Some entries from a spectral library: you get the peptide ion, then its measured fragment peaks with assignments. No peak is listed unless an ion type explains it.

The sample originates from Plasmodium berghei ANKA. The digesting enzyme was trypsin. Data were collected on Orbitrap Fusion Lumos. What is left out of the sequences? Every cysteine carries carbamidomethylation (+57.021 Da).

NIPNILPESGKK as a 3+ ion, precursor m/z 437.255
129.102(25.5) y1-H2O
130.087(8.2) y1-NH3
147.113(10.1) y1
184.108(6.0) internal PN-CO
186.124(5.4) internal GK
200.140(100.0) a2
212.103(56.0) internal PN
228.135(13.6) b2
297.192(7.3) a3
323.183(6.2) y6(2+)
325.188(41.0) b3
419.263(20.3) y4
499.251(8.9) internal PESGK
548.301(6.3) y5
645.359(85.3) y6
758.444(32.1) y7
871.527(12.8) y8
985.564(11.4) y9
Match probability: 0.99